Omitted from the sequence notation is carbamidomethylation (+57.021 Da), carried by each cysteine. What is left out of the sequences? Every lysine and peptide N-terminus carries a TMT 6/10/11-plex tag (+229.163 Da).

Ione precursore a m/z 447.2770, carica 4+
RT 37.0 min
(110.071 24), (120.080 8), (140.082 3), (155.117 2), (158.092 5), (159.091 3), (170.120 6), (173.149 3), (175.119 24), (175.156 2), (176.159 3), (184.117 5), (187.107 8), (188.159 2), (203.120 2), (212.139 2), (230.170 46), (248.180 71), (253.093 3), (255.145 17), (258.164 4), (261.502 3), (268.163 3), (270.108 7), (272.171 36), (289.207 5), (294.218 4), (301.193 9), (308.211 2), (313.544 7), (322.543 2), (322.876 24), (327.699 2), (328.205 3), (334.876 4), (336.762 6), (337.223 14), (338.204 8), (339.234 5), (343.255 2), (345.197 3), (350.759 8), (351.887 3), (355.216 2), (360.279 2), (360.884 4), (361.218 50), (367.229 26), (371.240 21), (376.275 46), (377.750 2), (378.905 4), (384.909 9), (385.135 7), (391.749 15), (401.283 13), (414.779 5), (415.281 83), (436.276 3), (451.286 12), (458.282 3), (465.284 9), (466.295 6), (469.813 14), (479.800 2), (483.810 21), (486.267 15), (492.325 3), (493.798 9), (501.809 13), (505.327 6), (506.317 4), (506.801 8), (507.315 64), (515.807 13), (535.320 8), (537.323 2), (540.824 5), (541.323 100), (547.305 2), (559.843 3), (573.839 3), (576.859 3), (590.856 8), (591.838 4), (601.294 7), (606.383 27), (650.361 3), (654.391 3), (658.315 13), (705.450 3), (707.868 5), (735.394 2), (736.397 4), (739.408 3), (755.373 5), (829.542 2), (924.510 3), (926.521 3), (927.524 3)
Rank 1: KIEHDVVMK
ID confidence: confident, 99%
Precursor error: -0.1 ppm
Bonds covered: 8 of 8
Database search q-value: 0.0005
Fragment annotation:
- 110.071: imm. H
- 230.170: intact tag
- 253.093: HD internal
- 294.218: b1(2+)
- 322.876: b4(3+)
- 350.759: b2(2+)
- 361.218: b5(3+)
- 376.275: y1
- 415.281: b3(2+)
- 483.810: b4(2+)
- 507.315: y2
- 541.323: b5(2+)
- 590.856: b6(2+)
- 606.383: y3
- 705.450: y4

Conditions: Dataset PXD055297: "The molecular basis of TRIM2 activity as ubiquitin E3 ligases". Species in the dataset: Homo sapiens and Mus musculus. Conditions of this sample: method: TMT isobaric labelling, high pH reversed-phase fractionation, nanoLC-MS/MS DDA; fraction: fraction 3. Proteins were cut into peptides with trypsin. The data were collected using HCD fragmentation.